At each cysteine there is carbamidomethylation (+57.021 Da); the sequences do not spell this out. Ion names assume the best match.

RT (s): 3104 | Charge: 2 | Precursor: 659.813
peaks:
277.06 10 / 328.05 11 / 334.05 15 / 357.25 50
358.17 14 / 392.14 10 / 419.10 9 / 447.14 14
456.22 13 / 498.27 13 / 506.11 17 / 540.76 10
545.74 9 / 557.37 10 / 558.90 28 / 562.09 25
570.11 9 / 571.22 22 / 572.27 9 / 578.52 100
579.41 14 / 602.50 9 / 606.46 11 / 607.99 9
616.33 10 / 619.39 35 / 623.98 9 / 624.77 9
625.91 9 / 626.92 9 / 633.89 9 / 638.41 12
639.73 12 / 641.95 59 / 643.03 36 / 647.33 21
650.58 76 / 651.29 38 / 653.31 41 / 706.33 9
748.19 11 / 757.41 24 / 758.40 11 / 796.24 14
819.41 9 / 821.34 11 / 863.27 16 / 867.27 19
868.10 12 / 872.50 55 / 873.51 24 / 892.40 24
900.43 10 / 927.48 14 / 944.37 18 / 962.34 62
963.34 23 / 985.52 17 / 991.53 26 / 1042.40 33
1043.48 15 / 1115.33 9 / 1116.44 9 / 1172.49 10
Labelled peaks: 357.25 (y3) | 456.22 (y4) | 571.22 (y5) | 757.41 (y7) | 872.50 (y8) | 985.52 (y9) | 1116.44 (y10) | 558.90 (y10(2+)) | 616.33 (y11(2+)) | 334.05 (b3) | 447.14 (b4) | 562.09 (b5) | 619.39 (b6) | 748.19 (b7) | 863.27 (b8) | 962.34 (b9) | 1172.49 (b11) | 944.37 (b9-H2O) | 419.10 (a4) | 650.58 (prec-H2O(2+)) | 358.17 (y3 M+1) | 572.27 (y5 M+1) | 758.40 (y7 M+1) | 873.51 (y8 M+1) | 963.34 (b9 M+1)
Best hit: SDMLDGEDVPLK 0.99
Molecular formula: C55H91N13O22S; Calculated mass: 1317.6122 Da; Share of listed intensity explained: 46%; Bond coverage: 10 of 11

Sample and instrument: The peptides result from digestion with trypsin. The fragmentation method was CID. Expect fragment mass errors of up to 0.5 m/z.